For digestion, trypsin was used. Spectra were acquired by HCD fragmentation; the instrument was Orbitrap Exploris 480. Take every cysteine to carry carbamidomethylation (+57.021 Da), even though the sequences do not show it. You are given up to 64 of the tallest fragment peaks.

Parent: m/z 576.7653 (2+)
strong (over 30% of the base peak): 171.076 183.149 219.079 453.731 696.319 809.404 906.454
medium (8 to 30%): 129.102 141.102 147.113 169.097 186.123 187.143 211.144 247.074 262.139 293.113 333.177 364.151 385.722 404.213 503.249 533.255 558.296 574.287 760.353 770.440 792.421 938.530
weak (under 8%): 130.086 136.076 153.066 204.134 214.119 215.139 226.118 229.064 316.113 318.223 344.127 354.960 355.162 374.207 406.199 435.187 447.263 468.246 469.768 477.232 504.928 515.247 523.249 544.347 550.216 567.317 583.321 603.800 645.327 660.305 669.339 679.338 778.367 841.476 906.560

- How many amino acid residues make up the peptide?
  Residues: 10.

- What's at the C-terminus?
  K (lysine).

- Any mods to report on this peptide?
  No.

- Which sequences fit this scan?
  DMPIYEAADK
How sure: 0.99
Runners-up: none in contention

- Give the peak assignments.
  y1-H2O+ (129.102), y1-NH3+ (130.086), Imm-Y (136.076), y1+ (147.113), int. PI-CO (183.149), int. PI (211.144), a2+ (219.079), b2-H2O+ (229.064), b2+ (247.074), y2+ (262.139), int. YE (293.113), y3+ (333.177), b3+ (344.127), int. YEA (364.151), int. PIY (374.207), y4+ (404.213), int. IYE (406.199), int. YEAA (435.187), y8++ (453.731), int. IYEA (477.232), int. PIYE (503.249), y5-H2O+ (515.247), y5+ (533.255), int. PIYEA (574.287), int. PIYEAA (645.327), y6+ (696.319), y7+ (809.404), y8+ (906.454)

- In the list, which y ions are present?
  y1, y2, y3, y4, y5, y6, y7 and y8.

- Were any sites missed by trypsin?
  No missed sites.